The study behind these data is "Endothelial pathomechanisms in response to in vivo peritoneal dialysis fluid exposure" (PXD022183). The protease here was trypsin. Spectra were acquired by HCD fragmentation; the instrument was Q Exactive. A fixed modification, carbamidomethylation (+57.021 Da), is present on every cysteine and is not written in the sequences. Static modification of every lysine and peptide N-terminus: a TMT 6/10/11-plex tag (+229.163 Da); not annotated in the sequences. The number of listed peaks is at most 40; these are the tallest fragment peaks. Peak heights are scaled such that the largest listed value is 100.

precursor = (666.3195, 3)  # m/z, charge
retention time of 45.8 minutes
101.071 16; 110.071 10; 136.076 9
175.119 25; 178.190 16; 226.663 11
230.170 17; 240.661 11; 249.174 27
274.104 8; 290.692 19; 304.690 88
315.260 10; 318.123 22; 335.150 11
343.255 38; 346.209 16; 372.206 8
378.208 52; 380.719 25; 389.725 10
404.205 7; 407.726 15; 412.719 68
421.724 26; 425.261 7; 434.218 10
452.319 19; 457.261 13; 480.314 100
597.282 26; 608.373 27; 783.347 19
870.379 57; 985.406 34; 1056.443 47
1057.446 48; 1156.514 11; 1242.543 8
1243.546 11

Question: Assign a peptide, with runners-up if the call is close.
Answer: LHQM(+15.99)SVADSGEYVCR [99%]

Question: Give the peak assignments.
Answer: 175.119 [y1], 335.150 [y2], 434.218 [y3], 597.282 [y4], 783.347 [y6], 870.379 [y7], 985.406 [y8], 1056.443 [y9], 1242.543 [y11], 343.255 [b1], 480.314 [b2], 240.661 [b2^2], 608.373 [b3], 304.690 [b3^2], 378.208 [b4^2], 421.724 [b5^2], 318.123 [y2-NH3], 412.719 [b5-H2O^2], 315.260 [a1], 452.319 [a2], 274.104 [internal-ADS], 101.071 [Imm-Q], 110.071 [Imm-H], 136.076 [Imm-Y], 230.170 [cleaved tag], 1057.446 [y9+i], 1243.546 [y11+i]